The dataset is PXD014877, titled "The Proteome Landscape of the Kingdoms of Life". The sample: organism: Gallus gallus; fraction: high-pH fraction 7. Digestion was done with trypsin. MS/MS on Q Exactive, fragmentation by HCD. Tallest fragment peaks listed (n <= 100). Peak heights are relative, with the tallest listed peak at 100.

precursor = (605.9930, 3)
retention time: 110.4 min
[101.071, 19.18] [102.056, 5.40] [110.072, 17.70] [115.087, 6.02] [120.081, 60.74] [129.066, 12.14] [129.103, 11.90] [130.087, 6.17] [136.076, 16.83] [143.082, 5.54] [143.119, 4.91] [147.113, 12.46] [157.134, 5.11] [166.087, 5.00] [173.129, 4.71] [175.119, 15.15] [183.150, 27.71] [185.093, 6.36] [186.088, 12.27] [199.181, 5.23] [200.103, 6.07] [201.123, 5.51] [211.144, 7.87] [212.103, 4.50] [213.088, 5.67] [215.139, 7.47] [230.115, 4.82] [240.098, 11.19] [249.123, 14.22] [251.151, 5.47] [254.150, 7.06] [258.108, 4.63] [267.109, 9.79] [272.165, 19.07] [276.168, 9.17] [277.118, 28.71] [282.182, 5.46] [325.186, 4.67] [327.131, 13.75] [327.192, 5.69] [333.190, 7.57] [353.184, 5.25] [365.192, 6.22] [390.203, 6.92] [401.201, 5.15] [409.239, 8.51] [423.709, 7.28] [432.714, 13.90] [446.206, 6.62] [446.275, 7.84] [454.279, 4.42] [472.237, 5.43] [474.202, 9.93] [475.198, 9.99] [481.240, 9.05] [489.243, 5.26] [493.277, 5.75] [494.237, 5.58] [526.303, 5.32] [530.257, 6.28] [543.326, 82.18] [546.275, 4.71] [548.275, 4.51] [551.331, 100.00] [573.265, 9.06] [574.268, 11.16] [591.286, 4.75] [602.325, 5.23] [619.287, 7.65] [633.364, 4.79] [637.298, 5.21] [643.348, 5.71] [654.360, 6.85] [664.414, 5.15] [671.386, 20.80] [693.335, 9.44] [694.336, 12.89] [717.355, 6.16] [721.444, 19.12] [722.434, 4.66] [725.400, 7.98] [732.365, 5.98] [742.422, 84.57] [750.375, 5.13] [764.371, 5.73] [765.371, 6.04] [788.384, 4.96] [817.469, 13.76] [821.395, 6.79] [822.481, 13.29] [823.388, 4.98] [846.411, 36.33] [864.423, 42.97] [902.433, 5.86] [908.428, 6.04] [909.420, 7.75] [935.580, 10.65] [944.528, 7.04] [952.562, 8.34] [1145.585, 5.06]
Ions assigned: [(742.422, "y7"), (543.326, "y5"), (864.423, "b7"), (846.411, "b7-H2O"), (671.386, "y6"), (101.071, "immonium Q"), (272.165, "y5++"), (110.072, "immonium H"), (175.119, "y1"), (432.714, "b7++"), (240.098, "b2-H2O"), (481.240, "b8++"), (952.562, "y9"), (725.400, "y7-NH3"), (446.275, "y4"), (619.287, "b5-H2O"), (333.190, "y3"), (423.709, "b7-H2O++"), (654.360, "y6-NH3"), (365.192, "int. HLN"), (732.365, "b6-H2O"), (493.277, "int. LEHL"), (327.192, "y6-H2O++"), (494.237, "int. EHLN"), (282.182, "int. PIA"), (472.237, "b8-H2O++"), (102.056, "a1"), (526.303, "y5-NH3"), (353.184, "b3-H2O"), (637.298, "b5"), (750.375, "b6"), (1145.585, "b10"), (230.115, "a2"), (325.186, "int. LNP"), (258.108, "b2")]
Proposed peptide: EQLEHLNPIAQPLASR
How sure: 99%
PTMs: none
Explained intensity: 42%
Bond coverage: 11 of 15
Taxon: Gallus gallus